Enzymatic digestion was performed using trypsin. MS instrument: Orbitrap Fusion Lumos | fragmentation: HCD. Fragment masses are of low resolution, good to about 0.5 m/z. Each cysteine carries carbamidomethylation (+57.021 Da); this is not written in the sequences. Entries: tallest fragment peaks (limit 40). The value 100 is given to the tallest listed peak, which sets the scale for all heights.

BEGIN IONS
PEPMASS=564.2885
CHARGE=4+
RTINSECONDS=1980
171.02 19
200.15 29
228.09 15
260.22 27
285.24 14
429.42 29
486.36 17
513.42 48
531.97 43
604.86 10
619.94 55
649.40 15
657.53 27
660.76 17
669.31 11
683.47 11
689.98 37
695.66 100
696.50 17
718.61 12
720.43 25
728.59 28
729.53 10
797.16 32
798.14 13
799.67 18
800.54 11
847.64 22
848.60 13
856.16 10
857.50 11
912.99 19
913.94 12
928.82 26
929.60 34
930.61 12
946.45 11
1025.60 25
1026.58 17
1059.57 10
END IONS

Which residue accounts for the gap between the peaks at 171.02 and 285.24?
The gap is 114.22, which matches asparagine (N), residue mass 114.04.

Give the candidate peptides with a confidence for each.
GINIYTHGEMLPAHAYPELK
Match confidence: 99%
Competing matches: nothing close

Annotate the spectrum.
171.02 is b2, 260.22 is y2, 285.24 is b3, 486.36 is y4, 513.42 is y9^2, 531.97 is y14^3, 619.94 is y16^3, 649.40 is y5, 657.53 is y17^3, 695.66 is y18^3, 720.43 is y6, 728.59 is y13^2, 797.16 is y14^2, 847.64 is y15^2, 857.50 is y7, 1025.60 is y9, 1026.58 is y9 isotope

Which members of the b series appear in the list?
b2 and b3.

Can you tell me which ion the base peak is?
Ion: y18^3. m/z: 695.66. Corresponds to the last 18 residues (NIYTHGEMLPAHAYPELK), charge 3+.

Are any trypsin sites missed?
The peptide contains none.

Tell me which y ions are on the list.
y2, y4, y5, y6, y7, y9, y13, y14, y15, y16, y17 and y18.